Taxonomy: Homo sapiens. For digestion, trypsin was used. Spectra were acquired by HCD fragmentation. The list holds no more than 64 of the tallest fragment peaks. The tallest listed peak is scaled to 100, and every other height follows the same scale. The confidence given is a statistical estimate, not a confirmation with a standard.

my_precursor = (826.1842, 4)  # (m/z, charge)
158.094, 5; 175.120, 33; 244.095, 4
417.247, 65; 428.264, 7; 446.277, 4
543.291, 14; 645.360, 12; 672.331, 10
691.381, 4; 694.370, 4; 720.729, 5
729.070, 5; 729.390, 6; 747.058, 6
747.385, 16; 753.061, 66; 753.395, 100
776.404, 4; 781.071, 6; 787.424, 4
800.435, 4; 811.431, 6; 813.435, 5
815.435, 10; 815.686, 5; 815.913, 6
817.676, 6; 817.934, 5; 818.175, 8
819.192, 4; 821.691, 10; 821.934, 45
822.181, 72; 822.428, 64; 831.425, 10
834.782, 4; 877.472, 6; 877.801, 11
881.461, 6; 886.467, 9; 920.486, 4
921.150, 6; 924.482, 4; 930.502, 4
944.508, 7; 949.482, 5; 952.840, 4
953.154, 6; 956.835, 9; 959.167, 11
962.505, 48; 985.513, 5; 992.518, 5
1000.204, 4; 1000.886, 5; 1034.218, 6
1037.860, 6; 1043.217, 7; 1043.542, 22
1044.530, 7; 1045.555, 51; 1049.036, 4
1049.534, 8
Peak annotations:
ion	m/z
y1 +R	175.12
y3 +LE	417.25
y5 +LD	645.36
y7 +GE	831.43
y8 +L	944.51
y9 +T	1045.56
y22+++	834.78
y23+++ +K	877.47
y24+++ +E	920.49
b4	428.26
b5 +D	543.29
b6 +E	672.33
b7 +K	800.44
b13++	694.37
b20+++	753.06
b24+++	886.47
b26+++ +LD	962.51
b27+++ +L	1000.20
b28+++ +E	1043.22
y1-NH3	158.09
y18-NH3++	1049.04
b17-NH3++	949.48
precursor-H2O++++	821.69
precursor-NH3++++	821.93
b20+++ M+1	753.40
precursor-NH3++++ M+1	822.18
precursor-NH3++++ M+2	822.43
y23+++ M+1	877.80
y18-NH3++ M+1	1049.53
Peptide: ASLRDEKGALFQAHARYRADTLGELDLER (very likely)
Modified residues: none
Error: +3.4 ppm
Bond coverage: 12 of 28
Order not shown by the fragments: A1-R4, G8-A13, H14-D20, G23-E24, L25-D26